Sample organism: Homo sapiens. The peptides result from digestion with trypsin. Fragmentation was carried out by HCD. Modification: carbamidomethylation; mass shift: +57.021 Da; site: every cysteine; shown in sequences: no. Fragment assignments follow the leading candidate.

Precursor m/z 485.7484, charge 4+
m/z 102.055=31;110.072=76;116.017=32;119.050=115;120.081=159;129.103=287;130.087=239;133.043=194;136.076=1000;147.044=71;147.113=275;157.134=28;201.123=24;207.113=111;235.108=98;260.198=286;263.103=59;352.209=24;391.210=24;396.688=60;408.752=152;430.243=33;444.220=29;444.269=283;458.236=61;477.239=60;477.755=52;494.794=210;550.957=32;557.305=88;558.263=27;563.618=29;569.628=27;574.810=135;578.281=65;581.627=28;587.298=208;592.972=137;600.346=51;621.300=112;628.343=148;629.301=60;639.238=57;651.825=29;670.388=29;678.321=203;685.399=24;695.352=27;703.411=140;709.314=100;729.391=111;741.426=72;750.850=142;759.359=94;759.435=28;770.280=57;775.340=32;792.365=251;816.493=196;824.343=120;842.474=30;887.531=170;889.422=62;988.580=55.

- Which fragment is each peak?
  - y1 +K, 147.113
- y2 +L, 260.198
- y6, 703.411
- y6²⁺, 352.209
- y7 +L, 816.493
- y7²⁺, 408.752
- y8 +A, 887.531
- y8²⁺, 444.269
- y9 +T, 988.580
- y9²⁺, 494.794
- y10²⁺ +C, 574.810
- y16³⁺, 592.972
- b2 +YA, 235.108
- b3 +R, 391.210
- b5 +TE, 621.300
- b6 +G, 678.321
- b7 +N, 792.365
- b7²⁺, 396.688
- y1-H2O, 129.103
- y1-NH3, 130.087
- y6-H2O, 685.399
- y12-NH3²⁺, 651.825
- b7-NH3, 775.340
- a2, 207.113
- int(RTEG), 444.220
- int(ARTE), 458.236
- imm(E), 102.055
- imm(C(cam)), 133.043
- imm(Y), 136.076

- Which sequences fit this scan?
  YARTEGNCTALTRGELK [almost certain, 99%]

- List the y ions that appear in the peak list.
  y1, y2, y6, y7, y8, y9, y10 and y16.

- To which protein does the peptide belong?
  Cornulin (CRNN, Q9UBG3), residues 18 to 34.